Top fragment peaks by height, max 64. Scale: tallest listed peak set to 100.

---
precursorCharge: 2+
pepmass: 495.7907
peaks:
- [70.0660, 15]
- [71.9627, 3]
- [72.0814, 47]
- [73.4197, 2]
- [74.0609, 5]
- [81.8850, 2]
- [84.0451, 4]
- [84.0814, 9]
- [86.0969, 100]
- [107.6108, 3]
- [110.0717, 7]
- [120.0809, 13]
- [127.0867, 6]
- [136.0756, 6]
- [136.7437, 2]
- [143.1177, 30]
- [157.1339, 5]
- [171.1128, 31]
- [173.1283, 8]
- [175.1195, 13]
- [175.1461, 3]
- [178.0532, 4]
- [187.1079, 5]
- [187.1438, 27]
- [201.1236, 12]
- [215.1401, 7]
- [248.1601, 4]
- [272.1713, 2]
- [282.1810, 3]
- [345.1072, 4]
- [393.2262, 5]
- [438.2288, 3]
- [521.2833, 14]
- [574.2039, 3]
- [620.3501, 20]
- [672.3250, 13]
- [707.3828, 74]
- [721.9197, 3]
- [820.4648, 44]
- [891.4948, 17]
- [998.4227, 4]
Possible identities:
  VAISVQAFR (high)
Error: +1.0 ppm; Bond coverage: 7 of 8; Taxon: Pseudomonas aeruginosa
Explained peaks:
* 72.08 = imm V
* 84.05 = imm Q-NH3
* 86.10 = imm L/I
* 120.08 = imm F
* 143.12 = a2
* 171.11 = b2
* 173.13 = int IS-CO
* 175.12 = y1
* 187.11 = int SV
* 201.12 = int IS
* 393.23 = y3
* 521.28 = y4
* 620.35 = y5
* 707.38 = y6
* 820.46 = y7
* 891.49 = y8

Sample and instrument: Taxonomy: Pseudomonas aeruginosa BWHPSA046. Experimental condition: strain: PAO1; material: total cell lysate; extract: streptavidin enrichment of desthiobiotin-clicked proteins. Digestion enzyme: trypsin. Recorded on Q Exactive Plus. The peak lists were processed by MaxQuant, which moves fragments of known charge to their 1+ m/z.